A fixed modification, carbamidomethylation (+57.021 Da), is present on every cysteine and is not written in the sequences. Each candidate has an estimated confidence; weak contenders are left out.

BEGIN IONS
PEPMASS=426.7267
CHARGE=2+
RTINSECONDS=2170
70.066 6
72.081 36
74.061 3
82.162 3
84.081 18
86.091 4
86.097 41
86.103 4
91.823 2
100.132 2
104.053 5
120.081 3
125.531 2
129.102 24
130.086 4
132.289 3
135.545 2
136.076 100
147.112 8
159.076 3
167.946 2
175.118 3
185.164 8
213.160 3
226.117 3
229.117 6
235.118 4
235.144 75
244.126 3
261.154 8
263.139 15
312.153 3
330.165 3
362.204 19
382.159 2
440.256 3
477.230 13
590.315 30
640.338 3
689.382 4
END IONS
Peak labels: 147.112 (y1 +K) | 261.154 (y2 +N) | 362.204 (y3 +T) | 477.230 (y4 +D) | 590.315 (y5 +I) | 689.382 (y6 +V) | 263.139 (b2 +YV) | 129.102 (y1-H2O) | 130.086 (y1-NH3) | 244.126 (y2-NH3) | 235.144 (a2) | 185.164 (internal VI-CO) | 213.160 (internal VI) | 229.117 (internal ID) | 312.153 (internal IDT-H2O) | 330.165 (internal IDT) | 72.081 (imm. V) | 74.061 (imm. T) | 84.081 (imm. K-NH3) | 86.097 (imm. L/I) | 136.076 (imm. Y)
Peptide: YVIDTNK
Posterior probability: 99%
PTMs: none
Theoretical neutral mass: 851.4389 Da
Precursor error: -0.0 ppm
Bonds covered: 6 of 6
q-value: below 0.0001
From protein: Knr4/Smi1-like domain-containing protein (BATR1942_08120, A0ABM5LY12)
Protein positions: 113-119
Measured neutral mass: 851.439 Da
Residues the ladder does not order: none

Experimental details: This one is from Bacillus atrophaeus ATCC 9372. The sample: strain: ATCC 9372; material: spores; extract: SDS-PAGE single band, trypsin digest. Peptides were produced with trypsin as the protease. The experiment used Q Exactive HF as its mass spectrometer.